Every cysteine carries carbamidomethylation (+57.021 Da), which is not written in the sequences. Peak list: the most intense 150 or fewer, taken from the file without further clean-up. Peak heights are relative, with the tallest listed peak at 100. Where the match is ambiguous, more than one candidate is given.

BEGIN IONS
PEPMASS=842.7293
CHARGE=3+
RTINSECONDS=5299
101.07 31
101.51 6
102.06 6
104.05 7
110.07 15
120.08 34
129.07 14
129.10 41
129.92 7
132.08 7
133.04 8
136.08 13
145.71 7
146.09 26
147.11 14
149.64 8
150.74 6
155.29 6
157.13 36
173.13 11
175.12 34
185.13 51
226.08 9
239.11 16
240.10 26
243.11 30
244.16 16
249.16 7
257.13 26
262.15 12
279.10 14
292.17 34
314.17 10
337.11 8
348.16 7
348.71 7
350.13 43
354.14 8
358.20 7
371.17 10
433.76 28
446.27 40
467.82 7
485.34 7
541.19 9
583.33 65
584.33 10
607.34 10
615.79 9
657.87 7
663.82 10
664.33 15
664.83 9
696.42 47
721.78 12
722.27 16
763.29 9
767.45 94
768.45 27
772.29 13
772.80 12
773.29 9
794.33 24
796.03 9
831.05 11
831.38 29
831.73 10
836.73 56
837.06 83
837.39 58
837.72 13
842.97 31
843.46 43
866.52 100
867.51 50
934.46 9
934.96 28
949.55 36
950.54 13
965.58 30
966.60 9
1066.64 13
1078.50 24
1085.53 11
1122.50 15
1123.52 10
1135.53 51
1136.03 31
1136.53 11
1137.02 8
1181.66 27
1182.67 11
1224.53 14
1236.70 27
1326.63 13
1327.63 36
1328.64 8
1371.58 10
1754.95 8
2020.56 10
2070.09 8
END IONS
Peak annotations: 175.12 = y1; 262.15 = y2; 446.27 = y4; 583.33 = y5; 292.17 = y5^2; 696.42 = y6; 348.71 = y6^2; 767.45 = y7; 866.52 = y8; 433.76 = y8^2; 965.58 = y9; 1066.64 = y10; 934.46 = y18^2; 1078.50 = y20^2; 1135.53 = y21^2; 257.13 = b2; 371.17 = b3; 358.20 = y3-NH3; 239.11 = b2-H2O; 240.10 = b2-NH3; 354.14 = b3-NH3; 101.07 = a1; 836.73 = prec-H2O^3; 157.13 = internal-AL-CO; 185.13 = internal-AL; 243.11 = internal-QN; 110.07 = imm. H; 120.08 = imm. F; 133.04 = imm. C(cam); 584.33 = y5 M+1; 768.45 = y7 M+1; 837.06 = prec-H2O^3 M+1; 837.39 = prec-H2O^3 M+2; 837.72 = prec-H2O^3 M+3
Plausible peptides:
#1 QQNCQGGFSSTQDTVVALHALSR, carrying a sodium ion in place of a proton (+21.982 Da) at an undetermined site - 0.90
From protein: Alpha-2-macroglobulin (A2M, Q7SIH1)
Residues: 1278-1300

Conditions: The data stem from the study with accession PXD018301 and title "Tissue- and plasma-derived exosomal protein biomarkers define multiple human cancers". The study's record names Homo sapiens and Mus musculus. Recorded for this sample: material: exosomes from cell culture supernatant; extract: sequential ultracentrifugation, tryptic digest. The proteins underwent trypsin digestion. Ions fragmented via HCD.